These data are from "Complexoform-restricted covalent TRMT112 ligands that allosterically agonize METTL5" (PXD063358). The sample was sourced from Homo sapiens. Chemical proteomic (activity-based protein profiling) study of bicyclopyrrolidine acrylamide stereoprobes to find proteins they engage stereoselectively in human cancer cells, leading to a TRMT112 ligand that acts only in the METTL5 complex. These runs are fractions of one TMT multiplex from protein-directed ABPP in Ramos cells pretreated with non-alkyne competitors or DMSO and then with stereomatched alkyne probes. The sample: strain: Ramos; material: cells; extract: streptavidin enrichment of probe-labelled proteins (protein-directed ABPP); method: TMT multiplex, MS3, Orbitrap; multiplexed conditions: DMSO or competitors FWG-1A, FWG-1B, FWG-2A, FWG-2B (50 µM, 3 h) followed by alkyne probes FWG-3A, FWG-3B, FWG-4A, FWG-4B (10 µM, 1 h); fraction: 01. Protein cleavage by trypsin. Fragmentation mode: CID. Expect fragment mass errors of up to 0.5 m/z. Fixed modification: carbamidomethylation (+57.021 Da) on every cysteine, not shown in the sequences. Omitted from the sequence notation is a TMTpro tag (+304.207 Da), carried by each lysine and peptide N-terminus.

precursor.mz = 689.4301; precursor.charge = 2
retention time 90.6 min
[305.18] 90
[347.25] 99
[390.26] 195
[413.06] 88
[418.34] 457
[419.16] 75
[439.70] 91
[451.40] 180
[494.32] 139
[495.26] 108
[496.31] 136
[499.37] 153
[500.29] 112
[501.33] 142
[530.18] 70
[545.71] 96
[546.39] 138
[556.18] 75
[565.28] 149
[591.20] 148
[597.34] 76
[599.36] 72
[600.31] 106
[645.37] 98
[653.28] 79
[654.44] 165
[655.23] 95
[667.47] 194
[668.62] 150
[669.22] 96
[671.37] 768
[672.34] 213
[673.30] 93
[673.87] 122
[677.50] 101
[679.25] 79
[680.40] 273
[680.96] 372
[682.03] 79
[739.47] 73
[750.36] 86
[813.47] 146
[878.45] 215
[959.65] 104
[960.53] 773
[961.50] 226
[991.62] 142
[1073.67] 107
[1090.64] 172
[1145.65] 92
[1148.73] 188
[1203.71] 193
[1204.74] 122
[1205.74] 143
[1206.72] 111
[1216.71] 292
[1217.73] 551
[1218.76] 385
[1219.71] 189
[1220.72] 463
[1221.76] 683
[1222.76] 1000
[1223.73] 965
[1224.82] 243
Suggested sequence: LFQGQLVLR
How sure: 99%
Theoretical neutral mass: 1376.8465 Da | Explained intensity: 25% | Cleavages seen: 7 of 8 | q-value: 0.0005 | Protein match: Ubiquitin carboxyl-terminal hydrolase 1 (USP1, O94782) | Taxon: Homo sapiens | Measured neutral mass: 1376.846 Da
Annotation:
[305.18] 90 unassigned
[347.25] 99 unassigned
[390.26] 195 a1+
[413.06] 88 unassigned
[418.34] 457 b1+
[419.16] 75 b1+ iso1
[439.70] 91 unassigned
[451.40] 180 unassigned
[494.32] 139 unassigned
[495.26] 108 unassigned
[496.31] 136 unassigned
[499.37] 153 unassigned
[500.29] 112 y4+
[501.33] 142 unassigned
[530.18] 70 unassigned
[545.71] 96 unassigned
[546.39] 138 unassigned
[556.18] 75 unassigned
[565.28] 149 b2+
[591.20] 148 unassigned
[597.34] 76 unassigned
[599.36] 72 unassigned
[600.31] 106 unassigned
[645.37] 98 unassigned
[653.28] 79 unassigned
[654.44] 165 unassigned
[655.23] 95 unassigned
[667.47] 194 unassigned
[668.62] 150 unassigned
[669.22] 96 unassigned
[671.37] 768 unassigned
[672.34] 213 unassigned
[673.30] 93 unassigned
[673.87] 122 unassigned
[677.50] 101 unassigned
[679.25] 79 unassigned
[680.40] 273 prec-H2O++
[680.96] 372 unassigned
[682.03] 79 unassigned
[739.47] 73 unassigned
[750.36] 86 b4+
[813.47] 146 y7+
[878.45] 215 b5+
[959.65] 104 unassigned
[960.53] 773 y8+
[961.50] 226 y8+ iso1
[991.62] 142 b6+
[1073.67] 107 b7-NH3+
[1090.64] 172 b7+
[1145.65] 92 unassigned
[1148.73] 188 unassigned
[1203.71] 193 b8+
[1204.74] 122 b8+ iso1
[1205.74] 143 unassigned
[1206.72] 111 unassigned
[1216.71] 292 unassigned
[1217.73] 551 unassigned
[1218.76] 385 unassigned
[1219.71] 189 unassigned
[1220.72] 463 unassigned
[1221.76] 683 unassigned
[1222.76] 1000 unassigned
[1223.73] 965 unassigned
[1224.82] 243 unassigned